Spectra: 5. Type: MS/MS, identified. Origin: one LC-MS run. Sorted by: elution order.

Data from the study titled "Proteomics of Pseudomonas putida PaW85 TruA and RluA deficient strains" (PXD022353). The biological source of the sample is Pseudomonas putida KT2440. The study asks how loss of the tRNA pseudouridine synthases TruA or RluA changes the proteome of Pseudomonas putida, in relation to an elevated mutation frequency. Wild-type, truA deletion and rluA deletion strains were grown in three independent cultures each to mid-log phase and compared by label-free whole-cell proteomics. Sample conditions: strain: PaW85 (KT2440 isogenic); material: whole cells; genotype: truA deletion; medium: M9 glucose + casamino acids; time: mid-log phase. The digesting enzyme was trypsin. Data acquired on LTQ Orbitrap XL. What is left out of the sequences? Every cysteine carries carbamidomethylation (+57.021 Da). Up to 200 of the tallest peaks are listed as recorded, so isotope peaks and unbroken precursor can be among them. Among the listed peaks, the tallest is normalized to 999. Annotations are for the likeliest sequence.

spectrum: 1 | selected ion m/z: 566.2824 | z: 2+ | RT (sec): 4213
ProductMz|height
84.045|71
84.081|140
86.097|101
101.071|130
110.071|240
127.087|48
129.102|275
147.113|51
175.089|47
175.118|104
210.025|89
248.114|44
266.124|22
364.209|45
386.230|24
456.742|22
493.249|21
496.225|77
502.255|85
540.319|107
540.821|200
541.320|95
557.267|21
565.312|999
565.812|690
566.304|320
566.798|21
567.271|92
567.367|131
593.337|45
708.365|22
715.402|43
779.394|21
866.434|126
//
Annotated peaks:
86.097,imm. L/I
101.071,a2
110.071,imm. H
175.118,y1
248.114,b3-18
266.124,b3
493.249,y9-18(2+)
502.255,y9(2+)
593.337,y5
708.365,y6
866.434,y8
What it could be:
  GAHSAN[Deamidated]GFTLR (high, 99%)
Protein: tRNA pseudouridine synthase D (truD, Q88MF2); Residues whose order the peaks leave open: G1-A2, S4-A5, G7-L10

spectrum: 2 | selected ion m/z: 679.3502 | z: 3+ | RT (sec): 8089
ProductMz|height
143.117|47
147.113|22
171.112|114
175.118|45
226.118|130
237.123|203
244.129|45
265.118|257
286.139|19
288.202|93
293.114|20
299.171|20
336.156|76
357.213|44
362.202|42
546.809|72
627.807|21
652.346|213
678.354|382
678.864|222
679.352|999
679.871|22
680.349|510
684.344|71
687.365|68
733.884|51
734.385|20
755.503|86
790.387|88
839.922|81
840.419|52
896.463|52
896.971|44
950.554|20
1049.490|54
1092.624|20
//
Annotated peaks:
147.113,y1
226.118,b2-18
244.129,b2
357.213,b3
790.387,y14(2+)
839.922,y15(2+)
840.419,y15(2+)+i
896.463,y16(2+)
896.971,y16(2+)+i
1049.490,y9
What it could be:
  DKLVSSEVKTAVEQEMNK at M+1 (fairly high, 90%)
Residues whose order the peaks leave open: D1-K2, S5-K9, T10-N17

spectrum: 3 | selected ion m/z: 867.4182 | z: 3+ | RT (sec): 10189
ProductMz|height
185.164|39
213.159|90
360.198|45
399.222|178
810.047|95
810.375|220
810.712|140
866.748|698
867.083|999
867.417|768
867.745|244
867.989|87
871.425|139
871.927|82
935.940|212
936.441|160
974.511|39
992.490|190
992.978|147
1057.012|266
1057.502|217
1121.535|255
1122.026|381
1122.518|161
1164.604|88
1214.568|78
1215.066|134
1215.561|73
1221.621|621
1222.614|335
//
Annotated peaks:
810.047,y20(3+)
810.375,y20(3+)+i
810.712,y20(3+)+2i
866.748,prec(3+)
867.083,prec(3+)+i
867.417,prec(3+)+2i
867.745,prec(3+)+3i
871.425,y15(2+)
871.927,y15(2+)+i
935.940,y16(2+)
936.441,y16(2+)+i
974.511,y8
992.490,y17(2+)
1057.012,y18(2+)
1121.535,y19(2+)
1214.568,y20(2+)
1215.066,y20(2+)+i
1215.561,y20(2+)+2i
What it could be:
  GLWEELESHRQSGDAIQQEMVR at M+2 (fairly high, 90%)
Protein: Uncharacterized protein (PP_3704, Q88GL7); Residues whose order the peaks leave open: G1-L2, S8-D14, A15-R22

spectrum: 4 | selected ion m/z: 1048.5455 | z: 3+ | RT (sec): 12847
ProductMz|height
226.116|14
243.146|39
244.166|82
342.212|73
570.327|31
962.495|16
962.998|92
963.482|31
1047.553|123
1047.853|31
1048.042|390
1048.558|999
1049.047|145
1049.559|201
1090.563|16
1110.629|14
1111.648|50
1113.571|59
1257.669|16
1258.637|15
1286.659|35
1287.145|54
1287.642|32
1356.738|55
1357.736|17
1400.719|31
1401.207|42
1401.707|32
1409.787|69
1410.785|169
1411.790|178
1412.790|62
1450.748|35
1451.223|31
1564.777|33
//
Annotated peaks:
226.116,b2-17
243.146,b2
244.166,y2
342.212,b3
570.327,b5
963.482,b8
1257.669,y12
1286.659,y23(2+)
1356.738,y13
1357.736,y13+i
1400.719,y25(2+)
What it could be:
  NKVDIYETPFDNLHVVTATAELADLQPK at M+2 (fairly high, 90%)
Protein: ParA family protein (PP_5070, Q88CW0); Residues whose order the peaks leave open: N1-K2, D4-I5, Y6-T8, P9-V15, T17-Q26, P27-K28

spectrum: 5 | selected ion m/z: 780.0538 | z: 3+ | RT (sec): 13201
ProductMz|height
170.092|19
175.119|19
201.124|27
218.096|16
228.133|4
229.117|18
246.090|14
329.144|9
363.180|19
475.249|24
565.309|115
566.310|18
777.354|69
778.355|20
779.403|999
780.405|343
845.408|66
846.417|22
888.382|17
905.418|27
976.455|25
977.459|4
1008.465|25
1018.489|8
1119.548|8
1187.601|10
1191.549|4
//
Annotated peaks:
175.119,y1
201.124,a2
229.117,b2
363.180,y3
777.354,y7
778.355,y7+i
845.408,b7
846.417,b7+i
888.382,y8-17
905.418,y8
1008.465,b8
1018.489,y9
1119.548,y10
What it could be:
  DLIEDKMYPLTLQGLEDGMR at M+1 (fairly high, 90%)
Protein: VWA domain-containing protein (PP_4574, Q88E92); Residues whose order the peaks leave open: D1-L2, I3-M7, P9-L10, G14-D17, G18-M19